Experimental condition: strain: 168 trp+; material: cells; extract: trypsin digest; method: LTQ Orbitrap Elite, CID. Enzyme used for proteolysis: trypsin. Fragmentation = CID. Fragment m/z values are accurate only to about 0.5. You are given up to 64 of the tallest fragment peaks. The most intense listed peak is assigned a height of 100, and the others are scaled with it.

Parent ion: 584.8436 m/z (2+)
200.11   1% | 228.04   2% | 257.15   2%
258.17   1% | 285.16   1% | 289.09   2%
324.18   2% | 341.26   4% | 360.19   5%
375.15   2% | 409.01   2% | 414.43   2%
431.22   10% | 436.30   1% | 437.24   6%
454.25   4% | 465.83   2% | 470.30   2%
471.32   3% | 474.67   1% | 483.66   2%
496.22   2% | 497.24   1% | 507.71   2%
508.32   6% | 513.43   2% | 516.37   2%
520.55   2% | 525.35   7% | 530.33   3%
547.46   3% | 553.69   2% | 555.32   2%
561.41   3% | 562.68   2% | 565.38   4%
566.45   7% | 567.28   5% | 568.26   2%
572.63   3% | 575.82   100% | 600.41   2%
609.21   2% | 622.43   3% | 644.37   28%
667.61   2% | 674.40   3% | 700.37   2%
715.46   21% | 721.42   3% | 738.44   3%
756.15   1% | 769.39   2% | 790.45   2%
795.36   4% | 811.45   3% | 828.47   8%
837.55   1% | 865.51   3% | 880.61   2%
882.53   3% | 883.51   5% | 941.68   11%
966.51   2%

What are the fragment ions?
y3 360.19
y4 431.22
y5 530.33
y7 644.37
y8 715.46
y9 828.47
y10 941.68
y10²⁺ 471.32
b2 228.04
b3 341.26
b4 454.25
b5 525.35
b8 738.44
y9-NH3 811.45
b4-NH3 437.24
b5-NH3 508.32
b6-NH3 565.38
b7-NH3 622.43
b8-NH3 721.42
precursor-H2O²⁺ 575.82

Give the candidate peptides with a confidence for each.
1) QVLLAGGVAANR (0.99)

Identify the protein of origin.
tRNA N6-adenosine threonylcarbamoyltransferase (tsaD, O05518), residues 268 to 279.

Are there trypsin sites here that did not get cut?
No missed sites.